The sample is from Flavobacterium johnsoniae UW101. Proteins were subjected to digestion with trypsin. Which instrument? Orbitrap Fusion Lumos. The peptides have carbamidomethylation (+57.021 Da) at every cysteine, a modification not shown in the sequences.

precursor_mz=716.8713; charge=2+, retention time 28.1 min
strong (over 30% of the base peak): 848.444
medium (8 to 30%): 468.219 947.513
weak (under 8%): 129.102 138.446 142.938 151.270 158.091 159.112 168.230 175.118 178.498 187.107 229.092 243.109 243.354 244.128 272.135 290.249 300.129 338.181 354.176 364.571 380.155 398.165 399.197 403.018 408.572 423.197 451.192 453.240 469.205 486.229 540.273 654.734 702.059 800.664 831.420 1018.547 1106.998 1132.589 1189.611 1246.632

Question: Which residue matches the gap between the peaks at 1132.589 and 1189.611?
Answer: It works out to 57.022, which fits glycine (G) (residue mass 57.021).

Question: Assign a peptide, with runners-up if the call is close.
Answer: SVGGNAVPTTSSISR (high, 99%)

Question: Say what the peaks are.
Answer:
- 158.091: y1-NH3
- 159.112: a2
- 175.118: y1
- 187.107: b2
- 229.092: int GGN
- 243.109: int GNA
- 244.128: b3
- 300.129: int GGNA
- 398.165: b5-NH3
- 468.219: b6-H2O
- 469.205: b6-NH3
- 486.229: b6
- 831.420: y8-NH3
- 848.444: y8
- 947.513: y9
- 1018.547: y10
- 1132.589: y11
- 1189.611: y12
- 1246.632: y13

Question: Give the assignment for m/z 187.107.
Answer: For m/z 187.107, the assignment is b2: the first 2 residues (SV), charge 1+.

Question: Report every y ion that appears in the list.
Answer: y1, y8, y9, y10, y11, y12 and y13.

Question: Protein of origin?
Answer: Hypothetical lipoprotein (Fjoh_0405, A5FMX3), residues 31 to 45.

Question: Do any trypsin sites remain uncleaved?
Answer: No missed cleavages.